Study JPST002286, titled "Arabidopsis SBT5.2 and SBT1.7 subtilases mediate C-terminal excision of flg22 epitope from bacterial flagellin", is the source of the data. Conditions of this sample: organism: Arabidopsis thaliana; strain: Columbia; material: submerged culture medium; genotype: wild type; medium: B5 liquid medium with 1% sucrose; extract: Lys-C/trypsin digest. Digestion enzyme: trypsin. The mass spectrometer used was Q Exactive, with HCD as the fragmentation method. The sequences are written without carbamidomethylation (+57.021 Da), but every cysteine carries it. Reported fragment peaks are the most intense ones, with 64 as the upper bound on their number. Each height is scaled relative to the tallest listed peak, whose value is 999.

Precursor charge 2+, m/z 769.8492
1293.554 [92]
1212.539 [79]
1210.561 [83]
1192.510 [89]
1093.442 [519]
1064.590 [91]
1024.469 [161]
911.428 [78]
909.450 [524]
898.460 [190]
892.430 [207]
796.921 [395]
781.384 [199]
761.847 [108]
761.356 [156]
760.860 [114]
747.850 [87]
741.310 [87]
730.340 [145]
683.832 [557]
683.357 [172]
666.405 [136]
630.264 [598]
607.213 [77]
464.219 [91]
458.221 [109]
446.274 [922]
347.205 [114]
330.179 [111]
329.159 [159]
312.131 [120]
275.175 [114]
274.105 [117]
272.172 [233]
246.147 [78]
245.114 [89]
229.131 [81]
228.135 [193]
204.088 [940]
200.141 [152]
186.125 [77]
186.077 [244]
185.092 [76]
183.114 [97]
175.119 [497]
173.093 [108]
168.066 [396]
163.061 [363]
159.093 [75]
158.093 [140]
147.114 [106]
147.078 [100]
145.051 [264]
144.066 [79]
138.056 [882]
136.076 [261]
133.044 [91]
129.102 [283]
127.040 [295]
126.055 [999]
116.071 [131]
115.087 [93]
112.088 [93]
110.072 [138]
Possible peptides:
  GDRWDQGYDVTAR - 0.99
PTMs: none
Monoisotopic mass: 1537.6910 Da
Precursor mass error: -4.6 ppm
Cleavages seen: 9 of 12
Explained peaks: {"y4": 446.274, "b5": 630.264, "y11++": 683.832, "y8": 909.450, "b9": 1093.442, "y1": 175.119, "immonium Y": 136.076, "y8-NH3": 892.430, "y7": 781.384, "y9": 1024.469, "b3": 329.159, "p-H2O++ 13C": 761.356, "y1-NH3": 158.093, "b3-NH3": 312.131, "y3": 347.205, "p-H2O++": 760.860, "y3-NH3": 330.179, "immonium R-NH3": 112.088, "b11": 1293.554, "b10": 1192.510, "b6-NH3": 741.310, "y10": 1210.561, "y2-NH3": 229.131, "immonium W": 159.093}